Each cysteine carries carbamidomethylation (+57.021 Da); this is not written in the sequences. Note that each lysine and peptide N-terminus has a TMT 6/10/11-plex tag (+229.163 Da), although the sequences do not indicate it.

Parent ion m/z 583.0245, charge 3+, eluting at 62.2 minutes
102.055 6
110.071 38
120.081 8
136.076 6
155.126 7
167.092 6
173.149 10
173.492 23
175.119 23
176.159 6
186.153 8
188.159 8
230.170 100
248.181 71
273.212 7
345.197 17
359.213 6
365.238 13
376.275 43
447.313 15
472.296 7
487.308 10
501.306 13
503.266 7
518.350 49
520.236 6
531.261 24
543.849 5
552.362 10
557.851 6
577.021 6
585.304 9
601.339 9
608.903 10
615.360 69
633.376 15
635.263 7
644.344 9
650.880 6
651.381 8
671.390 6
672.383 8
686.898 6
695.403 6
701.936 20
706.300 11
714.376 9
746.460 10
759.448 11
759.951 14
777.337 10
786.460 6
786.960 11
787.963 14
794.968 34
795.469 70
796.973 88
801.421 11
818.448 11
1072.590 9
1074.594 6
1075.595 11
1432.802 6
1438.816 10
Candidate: DGEIKLDAAK
Conf.: firm, 99%
Lower-ranked matches: none
Chemical formula: C69[13C]12H138N15[15N]3O23
Precursor error: +1.2 ppm
Intensity explained: 41%
Bonds covered: 8 of 9
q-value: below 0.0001
Observed mass: 1746.052 Da
Peaks accounted for: 376.275 y1 | 447.313 y2 | 518.350 y3 | 633.376 y4 | 746.460 y5 | 552.362 y6(2+) | 608.903 y7(2+) | 701.936 y9(2+) | 345.197 b1 | 531.261 b3 | 644.344 b4 | 501.306 b5(2+) | 557.851 b6(2+) | 615.360 b7(2+) | 650.880 b8(2+) | 543.849 y6-NH3(2+) | 503.266 a3 | 577.021 precursor-H2O(3+) | 102.055 imm(E) | 230.170 intact tag | 651.381 b8(2+) M+1

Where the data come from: Organism(s): Sus scrofa domesticus. The protease here was trypsin. The mass spectrometer used was Orbitrap Fusion, with HCD as the fragmentation method.